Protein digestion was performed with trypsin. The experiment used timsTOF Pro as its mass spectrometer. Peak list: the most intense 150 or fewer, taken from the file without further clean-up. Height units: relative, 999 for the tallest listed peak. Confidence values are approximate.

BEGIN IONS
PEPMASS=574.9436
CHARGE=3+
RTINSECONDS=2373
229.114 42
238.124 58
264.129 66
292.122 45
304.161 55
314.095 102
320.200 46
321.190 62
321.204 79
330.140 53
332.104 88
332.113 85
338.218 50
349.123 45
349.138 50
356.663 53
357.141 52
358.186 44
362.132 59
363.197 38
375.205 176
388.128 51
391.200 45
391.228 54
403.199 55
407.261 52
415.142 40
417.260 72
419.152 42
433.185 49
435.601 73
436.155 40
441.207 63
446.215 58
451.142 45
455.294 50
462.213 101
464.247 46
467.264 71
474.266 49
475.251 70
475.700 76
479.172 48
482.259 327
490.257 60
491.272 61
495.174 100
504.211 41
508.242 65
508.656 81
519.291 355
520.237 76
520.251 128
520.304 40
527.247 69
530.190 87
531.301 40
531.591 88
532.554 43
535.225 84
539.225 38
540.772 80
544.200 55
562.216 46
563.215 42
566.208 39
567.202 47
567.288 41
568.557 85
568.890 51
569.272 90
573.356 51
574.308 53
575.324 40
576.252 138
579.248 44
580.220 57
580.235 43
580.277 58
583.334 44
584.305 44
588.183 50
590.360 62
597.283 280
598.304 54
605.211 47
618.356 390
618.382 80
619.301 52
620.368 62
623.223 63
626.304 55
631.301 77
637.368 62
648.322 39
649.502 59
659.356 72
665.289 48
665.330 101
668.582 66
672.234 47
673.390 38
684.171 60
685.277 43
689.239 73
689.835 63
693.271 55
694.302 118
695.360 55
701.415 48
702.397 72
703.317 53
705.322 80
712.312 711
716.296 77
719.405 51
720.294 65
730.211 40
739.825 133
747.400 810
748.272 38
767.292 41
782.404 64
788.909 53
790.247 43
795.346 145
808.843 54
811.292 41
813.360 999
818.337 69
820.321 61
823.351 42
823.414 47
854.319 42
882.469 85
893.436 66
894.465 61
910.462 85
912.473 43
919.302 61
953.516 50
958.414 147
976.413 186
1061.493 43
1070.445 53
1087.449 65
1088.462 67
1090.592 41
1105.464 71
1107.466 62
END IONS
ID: KVQYVEYTDDTFSK
Confidence in the match: 99%
Formula: C78H115N17O27
Calculated mass: 1721.8148 Da
Precursor error: -3.4 ppm
Bond coverage: 7 of 13
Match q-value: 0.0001
Order not fixed by the main ion series: K1-Y4, T11-K14
Fragment matches: y4 at 482.259; y5 at 597.283; y6 at 712.312; y6++ at 356.663; y7 at 813.360; y8 at 976.413; y9 at 1105.464; b4 at 519.291; b5 at 618.356; b6 at 747.400; b7 at 910.462; y3-H2O at 363.197; y4-H2O at 464.247; y6-H2O at 694.302; y7-H2O at 795.346; y8-H2O at 958.414; y9-H2O at 1087.449; b3-H2O at 338.218; b7-NH3 at 893.436; a5 at 590.360; a6 at 719.405; a7 at 882.469; p-NH3+++ at 569.272; internal DDTF at 479.172; internal QYVE at 520.237; y9-H2O isotope at 1088.462